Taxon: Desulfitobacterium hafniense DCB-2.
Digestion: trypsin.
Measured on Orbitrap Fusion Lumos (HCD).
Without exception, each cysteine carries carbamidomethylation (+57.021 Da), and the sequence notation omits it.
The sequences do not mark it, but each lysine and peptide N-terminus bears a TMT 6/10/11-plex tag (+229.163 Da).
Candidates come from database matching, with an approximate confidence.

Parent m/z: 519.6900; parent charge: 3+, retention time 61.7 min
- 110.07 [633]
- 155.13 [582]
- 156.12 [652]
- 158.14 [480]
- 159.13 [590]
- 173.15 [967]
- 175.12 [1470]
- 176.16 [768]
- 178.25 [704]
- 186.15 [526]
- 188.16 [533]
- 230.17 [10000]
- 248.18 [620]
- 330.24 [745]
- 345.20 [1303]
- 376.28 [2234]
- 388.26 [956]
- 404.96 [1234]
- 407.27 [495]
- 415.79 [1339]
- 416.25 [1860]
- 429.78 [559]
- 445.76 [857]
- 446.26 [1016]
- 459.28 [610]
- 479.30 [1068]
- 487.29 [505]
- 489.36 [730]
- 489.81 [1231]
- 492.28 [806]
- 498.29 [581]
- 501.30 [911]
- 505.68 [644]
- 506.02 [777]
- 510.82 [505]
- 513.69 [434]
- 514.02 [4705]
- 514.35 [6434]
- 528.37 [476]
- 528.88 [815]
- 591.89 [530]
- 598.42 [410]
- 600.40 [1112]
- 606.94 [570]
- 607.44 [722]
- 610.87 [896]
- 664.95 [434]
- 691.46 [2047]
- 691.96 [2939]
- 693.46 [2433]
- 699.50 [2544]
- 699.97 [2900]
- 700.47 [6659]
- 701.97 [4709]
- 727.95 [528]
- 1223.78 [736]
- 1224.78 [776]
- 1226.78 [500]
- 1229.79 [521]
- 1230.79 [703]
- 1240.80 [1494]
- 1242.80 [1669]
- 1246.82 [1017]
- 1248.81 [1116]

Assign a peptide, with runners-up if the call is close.
DRKPLLK (prob. 0.98)

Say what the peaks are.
{"cleaved tag": 230.17, "p-NH3 3+ isotope": 514.35, "p-NH3 3+": 514.02, "y4": 699.50, "y1": 376.28, "b1": 345.20, "y6 3+": 404.96, "b2": 501.30, "y5 2+": 528.88, "y2": 489.36, "y6 2+ isotope": 607.44, "y6 2+": 606.94, "b3 2+": 429.78, "p-H2O 3+": 513.69, "y6-NH3 2+": 598.42}